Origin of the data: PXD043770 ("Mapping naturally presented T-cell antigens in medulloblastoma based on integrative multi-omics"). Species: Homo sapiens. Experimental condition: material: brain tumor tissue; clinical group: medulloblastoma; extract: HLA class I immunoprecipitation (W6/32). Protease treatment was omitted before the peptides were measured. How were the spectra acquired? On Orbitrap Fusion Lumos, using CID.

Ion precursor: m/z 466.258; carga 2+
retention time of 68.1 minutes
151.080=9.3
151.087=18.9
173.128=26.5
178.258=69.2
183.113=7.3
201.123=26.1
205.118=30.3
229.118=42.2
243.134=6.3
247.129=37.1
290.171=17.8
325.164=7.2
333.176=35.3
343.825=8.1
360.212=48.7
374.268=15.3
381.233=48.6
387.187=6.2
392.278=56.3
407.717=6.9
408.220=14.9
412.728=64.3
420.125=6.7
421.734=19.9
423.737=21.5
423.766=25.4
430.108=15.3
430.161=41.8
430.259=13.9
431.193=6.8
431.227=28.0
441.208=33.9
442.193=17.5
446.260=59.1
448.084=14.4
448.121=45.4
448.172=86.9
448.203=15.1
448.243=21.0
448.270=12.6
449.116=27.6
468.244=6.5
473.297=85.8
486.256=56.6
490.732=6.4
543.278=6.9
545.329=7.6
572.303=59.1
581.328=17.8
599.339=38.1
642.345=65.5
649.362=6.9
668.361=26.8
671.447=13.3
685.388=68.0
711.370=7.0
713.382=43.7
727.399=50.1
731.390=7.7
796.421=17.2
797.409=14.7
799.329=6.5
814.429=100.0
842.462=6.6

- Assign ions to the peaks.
  205.118 = y(2), 333.176 = y(3), 446.260 = y(4), 545.329 = y(5), 731.390 = y(7), 201.123 = b(2), 387.187 = b(4), 486.256 = b(5), 599.339 = b(6), 727.399 = b(7), 814.429 = b(8), 642.345 = y(6)-H2O, 713.382 = y(7)-H2O, 183.113 = b(2)-H2O, 468.244 = b(5)-H2O, 581.328 = b(6)-H2O, 796.421 = b(8)-H2O, 797.409 = b(8)-NH3, 173.128 = a(2)

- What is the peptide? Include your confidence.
  TVADVLQSV
ID confidence: 98%

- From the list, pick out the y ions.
  y2, y3, y4, y5 and y7.

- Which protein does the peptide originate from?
  Kinesin-like protein KIF26A (KIF26A, Q9ULI4), residues 449 to 457.

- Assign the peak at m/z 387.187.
  m/z 387.187 is due to b(4), that is, the first 4 residues (TVAD), charge 1+.